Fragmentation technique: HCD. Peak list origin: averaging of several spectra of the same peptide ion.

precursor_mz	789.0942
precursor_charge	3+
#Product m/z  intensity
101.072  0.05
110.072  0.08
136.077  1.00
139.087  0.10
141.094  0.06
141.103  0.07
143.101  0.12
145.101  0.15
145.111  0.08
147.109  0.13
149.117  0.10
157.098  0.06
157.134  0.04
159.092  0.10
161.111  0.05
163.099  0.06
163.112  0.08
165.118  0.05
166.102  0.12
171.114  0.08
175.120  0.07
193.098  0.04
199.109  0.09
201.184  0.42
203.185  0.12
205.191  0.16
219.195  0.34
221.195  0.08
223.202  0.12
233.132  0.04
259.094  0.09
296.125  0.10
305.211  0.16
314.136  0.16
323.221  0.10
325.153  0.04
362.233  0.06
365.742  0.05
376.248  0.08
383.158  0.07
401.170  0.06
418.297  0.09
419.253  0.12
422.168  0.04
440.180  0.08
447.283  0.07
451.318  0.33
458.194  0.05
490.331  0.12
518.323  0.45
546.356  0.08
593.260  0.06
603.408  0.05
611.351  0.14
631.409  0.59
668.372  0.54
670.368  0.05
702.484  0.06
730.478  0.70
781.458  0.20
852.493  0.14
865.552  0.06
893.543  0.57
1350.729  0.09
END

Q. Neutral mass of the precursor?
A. 2364.261 Da, which is the difference m/z − 1.00728 multiplied by 3.

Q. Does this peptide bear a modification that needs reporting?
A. Yes. On the peptide: an iTRAQ 8-plex tag on the N-terminus, carbamidomethylation on C16 and an iTRAQ 8-plex tag on K17.

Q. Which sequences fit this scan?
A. [iTRAQ8plex]-GGVIVYPTDSGYALGC[Carbamidomethyl]K[iTRAQ8plex]
P(correct): 0.99
Alternative assignments: none found

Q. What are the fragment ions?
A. y1 +K[iTRAQ8plex] = 451.318, y2 +C[Carbamidomethyl] = 611.351, y3 +G = 668.372, y4 +L = 781.458, y5 +A = 852.493, b1 +[iTRAQ8plex]-G = 362.233, b2 +G = 419.253, b3 +V = 518.323, b4 +I = 631.409, b5 +V = 730.478, b6 +Y = 893.543, b11 = 1350.729, a3 = 490.331, a4 = 603.408, a5 = 702.484, a6 = 865.552, GV internal = 157.098, LG internal = 171.114, PT internal = 199.109, PTD-18 internal = 296.125, PTD internal = 314.136, PTDS internal = 401.170, PTDSG internal = 458.194, Y immonium = 136.077, intact tag = 305.211

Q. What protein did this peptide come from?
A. Uncharacterized protein YciO (yciO, P0AFR4), residues 27 to 43.

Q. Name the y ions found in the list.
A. y1, y2, y3, y4 and y5.

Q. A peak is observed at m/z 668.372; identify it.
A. The ion y3 gives the peak at m/z 668.372; it corresponds to the last 3 residues (GCK), charge 1+.